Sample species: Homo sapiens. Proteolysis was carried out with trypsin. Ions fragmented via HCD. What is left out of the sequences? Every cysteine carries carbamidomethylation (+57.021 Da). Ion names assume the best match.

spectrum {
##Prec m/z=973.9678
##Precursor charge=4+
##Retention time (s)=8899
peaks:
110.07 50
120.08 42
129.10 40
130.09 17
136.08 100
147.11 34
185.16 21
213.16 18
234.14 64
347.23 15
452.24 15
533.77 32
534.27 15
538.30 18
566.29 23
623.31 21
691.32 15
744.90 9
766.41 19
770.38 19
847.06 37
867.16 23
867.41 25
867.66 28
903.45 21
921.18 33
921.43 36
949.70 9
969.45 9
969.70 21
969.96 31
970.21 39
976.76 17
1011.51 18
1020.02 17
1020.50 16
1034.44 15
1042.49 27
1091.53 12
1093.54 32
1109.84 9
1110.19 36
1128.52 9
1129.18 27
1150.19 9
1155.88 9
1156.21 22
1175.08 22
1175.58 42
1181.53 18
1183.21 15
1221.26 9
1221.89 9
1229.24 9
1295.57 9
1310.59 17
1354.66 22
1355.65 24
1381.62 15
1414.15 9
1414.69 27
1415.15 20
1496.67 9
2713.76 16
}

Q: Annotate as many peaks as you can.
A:
imm H: 110.07
imm F: 120.08
y1-H2O: 129.10
y1-NH3: 130.09
imm Y: 136.08
y1: 147.11
a2: 185.16
b2: 213.16
y2: 234.14
y3: 347.23
y7^2: 452.24
y8^2: 533.77
a5: 538.30
b5: 566.29
b6: 623.31
y11^2: 691.32
y6: 766.41
b7: 770.38
y20^3: 847.06
y7: 903.45
prec-H2O^4: 969.45
prec-NH3^4: 969.70
prec-NH3^4 iso1: 969.96
prec-NH3^4 iso2: 970.21
b19-NH3^2: 1011.51
b19^2: 1020.02
b20^2: 1093.54
y28^3: 1109.84
b29^3: 1128.52
b21^2: 1175.08
b21^2 iso1: 1175.58
y10: 1310.59
b13: 1354.66
y11: 1381.62
b25^2: 1414.15

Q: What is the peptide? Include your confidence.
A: VLSEHGFGPITTDIREGQTFYYAEDYHQQYLSK
Reliability: 99%
Not ruled out: none close

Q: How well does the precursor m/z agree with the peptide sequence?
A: Referenced to the computed m/z of 973.9668, the error is +1.0 ppm.

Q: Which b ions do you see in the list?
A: b2, b5, b6, b7, b13, b19, b20, b21, b25 and b29.